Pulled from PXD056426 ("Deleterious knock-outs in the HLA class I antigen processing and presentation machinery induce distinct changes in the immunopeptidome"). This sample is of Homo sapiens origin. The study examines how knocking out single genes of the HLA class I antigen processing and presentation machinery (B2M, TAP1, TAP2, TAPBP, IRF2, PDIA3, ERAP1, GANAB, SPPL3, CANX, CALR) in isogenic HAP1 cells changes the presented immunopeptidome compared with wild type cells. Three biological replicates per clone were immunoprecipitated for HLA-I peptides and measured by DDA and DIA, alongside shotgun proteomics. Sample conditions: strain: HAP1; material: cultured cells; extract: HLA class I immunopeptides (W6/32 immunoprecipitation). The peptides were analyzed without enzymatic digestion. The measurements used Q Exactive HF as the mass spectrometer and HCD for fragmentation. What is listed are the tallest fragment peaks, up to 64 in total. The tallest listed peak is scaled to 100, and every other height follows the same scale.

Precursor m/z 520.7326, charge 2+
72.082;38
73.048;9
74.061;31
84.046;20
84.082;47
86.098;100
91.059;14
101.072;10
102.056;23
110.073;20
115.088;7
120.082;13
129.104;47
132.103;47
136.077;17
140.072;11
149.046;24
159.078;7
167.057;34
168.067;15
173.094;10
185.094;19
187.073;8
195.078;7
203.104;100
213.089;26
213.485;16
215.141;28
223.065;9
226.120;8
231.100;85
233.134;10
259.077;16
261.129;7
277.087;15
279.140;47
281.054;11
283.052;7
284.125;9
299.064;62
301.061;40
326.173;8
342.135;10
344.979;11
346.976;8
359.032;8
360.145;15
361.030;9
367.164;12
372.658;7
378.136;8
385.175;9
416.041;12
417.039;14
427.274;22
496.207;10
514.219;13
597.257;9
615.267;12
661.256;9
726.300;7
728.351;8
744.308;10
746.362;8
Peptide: TEETATEM(+15.99)L
Conf.: very high
Chemical formula: C41H69N9O20S; Error: +12.2 ppm; Cleavages seen: 4 of 8; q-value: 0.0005; Residues the ladder does not order: T1-E2, T4-E7
Identified fragments: {"a1": 74.06, "imm. E-H2O": 84.05, "imm. L/I": 86.10, "imm. E": 102.06, "y1": 132.10, "a2": 203.10, "b2-H2O": 213.09, "y2-CH4SO": 215.14, "b2": 231.10, "y2-H2O": 261.13, "y2": 279.14, "b3-H2O": 342.14, "b3": 360.15, "TEM(+15.99) internal": 378.14, "b5-H2O": 514.22, "b6-H2O": 615.27, "b7-H2O": 744.31, "y7-CH4SO": 746.36}